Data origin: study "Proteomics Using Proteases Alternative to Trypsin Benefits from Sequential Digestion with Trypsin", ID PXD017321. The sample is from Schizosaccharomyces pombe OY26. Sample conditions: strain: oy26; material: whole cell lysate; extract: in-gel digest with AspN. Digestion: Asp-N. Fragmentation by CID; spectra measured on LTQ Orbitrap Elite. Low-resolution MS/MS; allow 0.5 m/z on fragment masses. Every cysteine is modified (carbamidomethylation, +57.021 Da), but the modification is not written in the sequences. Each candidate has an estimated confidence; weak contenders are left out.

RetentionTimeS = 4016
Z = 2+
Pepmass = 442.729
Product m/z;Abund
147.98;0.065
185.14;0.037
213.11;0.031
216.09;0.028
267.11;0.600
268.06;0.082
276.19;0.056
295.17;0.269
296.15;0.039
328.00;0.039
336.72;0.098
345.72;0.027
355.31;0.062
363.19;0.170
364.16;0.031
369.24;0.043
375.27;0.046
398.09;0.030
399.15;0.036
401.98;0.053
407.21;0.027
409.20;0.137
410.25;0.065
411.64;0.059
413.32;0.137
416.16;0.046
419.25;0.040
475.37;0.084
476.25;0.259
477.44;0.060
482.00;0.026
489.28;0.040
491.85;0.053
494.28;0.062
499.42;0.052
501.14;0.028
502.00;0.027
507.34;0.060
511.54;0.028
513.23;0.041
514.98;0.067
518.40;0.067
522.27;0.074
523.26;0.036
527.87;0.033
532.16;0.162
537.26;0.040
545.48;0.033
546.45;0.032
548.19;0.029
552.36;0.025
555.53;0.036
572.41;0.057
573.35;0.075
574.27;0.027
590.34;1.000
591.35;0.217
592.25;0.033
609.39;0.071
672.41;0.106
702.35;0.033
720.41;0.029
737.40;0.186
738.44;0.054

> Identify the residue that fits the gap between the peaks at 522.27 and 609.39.
It works out to 87.12, which fits serine (S) (residue mass 87.03).

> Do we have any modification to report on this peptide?
No.

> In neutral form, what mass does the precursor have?
883.443 Da, found by subtracting 1.00728 from the m/z and multiplying the difference by 2.

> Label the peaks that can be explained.
147.98 y1, 276.19 y2, 363.19 y3, 476.25 y4, 590.34 y5, 295.17 b2, 409.20 b3, 522.27 b4, 609.39 b5, 267.11 a2, 737.40 y6 or b6, 364.16 y3 13C, 477.44 y4 13C, 591.35 y5 13C

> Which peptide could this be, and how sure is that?
1. FFNLSKE, high

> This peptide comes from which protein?
Small ribosomal subunit protein eS6B (rps602, Q9C0Z7), residues 144 to 150 (shared; other genes: 1).